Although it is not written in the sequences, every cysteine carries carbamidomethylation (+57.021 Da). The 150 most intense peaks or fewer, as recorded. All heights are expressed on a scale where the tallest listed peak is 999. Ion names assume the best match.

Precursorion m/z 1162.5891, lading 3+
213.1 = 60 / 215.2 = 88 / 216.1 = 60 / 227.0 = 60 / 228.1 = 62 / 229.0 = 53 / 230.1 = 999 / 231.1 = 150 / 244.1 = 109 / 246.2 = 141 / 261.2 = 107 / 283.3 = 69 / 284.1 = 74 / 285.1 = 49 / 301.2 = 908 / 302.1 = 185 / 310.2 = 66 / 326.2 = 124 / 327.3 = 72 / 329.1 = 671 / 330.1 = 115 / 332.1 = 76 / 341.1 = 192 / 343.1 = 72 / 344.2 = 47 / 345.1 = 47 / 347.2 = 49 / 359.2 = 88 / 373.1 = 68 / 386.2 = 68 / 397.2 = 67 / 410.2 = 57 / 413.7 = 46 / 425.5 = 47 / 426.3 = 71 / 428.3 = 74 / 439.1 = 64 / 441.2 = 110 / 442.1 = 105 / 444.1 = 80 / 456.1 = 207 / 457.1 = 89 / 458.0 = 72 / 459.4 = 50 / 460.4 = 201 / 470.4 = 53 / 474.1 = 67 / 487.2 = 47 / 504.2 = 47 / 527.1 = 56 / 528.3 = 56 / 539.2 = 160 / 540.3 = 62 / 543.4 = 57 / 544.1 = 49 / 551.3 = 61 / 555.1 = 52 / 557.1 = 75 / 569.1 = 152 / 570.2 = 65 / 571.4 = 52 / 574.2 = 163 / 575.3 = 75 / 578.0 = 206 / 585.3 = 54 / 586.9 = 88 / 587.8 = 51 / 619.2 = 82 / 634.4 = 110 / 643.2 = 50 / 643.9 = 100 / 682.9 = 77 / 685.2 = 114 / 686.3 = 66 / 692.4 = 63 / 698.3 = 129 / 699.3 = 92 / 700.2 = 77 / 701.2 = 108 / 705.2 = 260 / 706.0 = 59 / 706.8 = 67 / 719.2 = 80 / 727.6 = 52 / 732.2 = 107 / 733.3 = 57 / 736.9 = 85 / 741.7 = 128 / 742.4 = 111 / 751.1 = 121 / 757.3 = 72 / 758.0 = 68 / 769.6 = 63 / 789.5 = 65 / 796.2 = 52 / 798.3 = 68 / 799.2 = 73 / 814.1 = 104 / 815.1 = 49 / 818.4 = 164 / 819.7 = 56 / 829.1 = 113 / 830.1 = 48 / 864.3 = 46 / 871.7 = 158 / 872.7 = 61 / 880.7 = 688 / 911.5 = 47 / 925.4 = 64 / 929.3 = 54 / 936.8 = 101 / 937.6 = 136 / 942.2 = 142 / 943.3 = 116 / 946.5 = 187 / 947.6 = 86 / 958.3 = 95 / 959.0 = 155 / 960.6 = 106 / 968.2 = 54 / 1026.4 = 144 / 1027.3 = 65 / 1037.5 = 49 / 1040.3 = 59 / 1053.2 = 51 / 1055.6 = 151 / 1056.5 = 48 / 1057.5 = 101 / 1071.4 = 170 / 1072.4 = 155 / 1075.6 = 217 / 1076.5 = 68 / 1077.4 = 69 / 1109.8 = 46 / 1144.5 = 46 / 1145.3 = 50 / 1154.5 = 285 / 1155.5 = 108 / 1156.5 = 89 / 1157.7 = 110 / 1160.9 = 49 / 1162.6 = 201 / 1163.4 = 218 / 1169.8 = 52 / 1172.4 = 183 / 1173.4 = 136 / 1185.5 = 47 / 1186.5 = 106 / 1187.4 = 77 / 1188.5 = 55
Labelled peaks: {"230.1": "b3", "246.2": "y2", "301.2": "a4", "329.1": "b4", "359.2": "y3", "426.3": "b5", "460.4": "y4", "574.2": "y5", "575.3": "y5 iso1", "643.9": "b12++", "751.1": "b14++", "818.4": "y7", "880.7": "y15++", "946.5": "y8", "947.6": "y8 iso1", "1026.4": "b10", "1027.3": "b10 iso1", "1075.6": "y9", "1076.5": "y9 iso1"}
What it could be:
  TAGVPIDDKEMELTLIPDQDTQEQIMNTIVK [99%]
Theoretical neutral mass: 3484.7317 Da
From protein: Uncharacterized membrane protein YvbJ (yvbJ, O32247)
Position in protein: 305-335
Organism: Bacillus subtilis

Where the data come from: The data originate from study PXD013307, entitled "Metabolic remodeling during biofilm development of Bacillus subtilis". The material is from Bacillus subtilis subsp. subtilis NCIB 3610 = ATCC 6051 = DSM 10. Experimental condition: strain: NCIB 3610; material: pellicle biofilm cells; time: 28 h. The digesting enzyme was trypsin. Fragmentation | HCD. Fragment m/z values are accurate only to about 0.5.